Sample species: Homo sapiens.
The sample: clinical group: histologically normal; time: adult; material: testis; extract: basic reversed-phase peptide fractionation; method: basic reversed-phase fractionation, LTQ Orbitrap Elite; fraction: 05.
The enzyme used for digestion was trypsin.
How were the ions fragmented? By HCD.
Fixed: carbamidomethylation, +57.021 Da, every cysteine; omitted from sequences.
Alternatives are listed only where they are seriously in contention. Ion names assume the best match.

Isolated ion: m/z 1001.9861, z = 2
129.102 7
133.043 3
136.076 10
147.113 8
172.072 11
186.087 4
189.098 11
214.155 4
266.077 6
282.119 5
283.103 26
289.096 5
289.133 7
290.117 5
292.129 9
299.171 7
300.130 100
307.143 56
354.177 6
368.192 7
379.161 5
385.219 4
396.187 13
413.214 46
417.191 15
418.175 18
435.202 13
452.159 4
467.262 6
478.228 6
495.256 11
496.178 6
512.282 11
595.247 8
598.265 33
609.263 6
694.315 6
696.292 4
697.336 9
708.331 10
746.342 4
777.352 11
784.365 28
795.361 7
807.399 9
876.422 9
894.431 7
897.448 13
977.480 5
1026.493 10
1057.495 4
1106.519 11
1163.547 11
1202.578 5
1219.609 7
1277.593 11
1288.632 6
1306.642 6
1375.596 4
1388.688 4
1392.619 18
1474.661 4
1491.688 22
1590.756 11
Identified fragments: 300.130 -> b3; 307.143 -> y2; 413.214 -> b4; 598.265 -> y4; 784.365 -> y6; 283.103 -> b3-NH3; 1491.688 -> y12; 1392.619 -> y11; 418.175 -> y3-NH3; 417.191 -> y3-H2O; 435.202 -> y3; 396.187 -> b4-NH3; 897.448 -> y7; 1590.756 -> y13; 172.072 -> b2; 1277.593 -> y10; 1163.547 -> y9; 495.256 -> b5-NH3; 1106.519 -> b10; 512.282 -> b5; 1026.493 -> y8; 136.076 -> imm(Y); 697.336 -> y5; 292.129 -> int(YQ); 147.113 -> y1; 289.133 -> y2-H2O; 1219.609 -> b11; 299.171 -> int(GQL); 129.102 -> y1-H2O; 478.228 -> int(SVYQ); 1288.632 -> b12-H2O; 1306.642 -> b12; 496.178 -> int(DNHE); 1202.578 -> b11-NH3; 282.119 -> b3-H2O; 289.096 -> int(QC); 290.117 -> y2-NH3; 977.480 -> b9; 1388.688 -> b13-NH3; 1474.661 -> y12-NH3; 1375.596 -> y11-NH3; 746.342 -> y12 2+; 452.159 -> int(YQC); 385.219 -> a4; 186.087 -> int(GQ); 133.043 -> imm(C(cam))
Plausible peptides:
1. NGQLVVDNHEISVYQCK	99%
Modified residues: only the fixed ones | Molecular formula: C85H135N25O29S | Precursor error: -0.1 ppm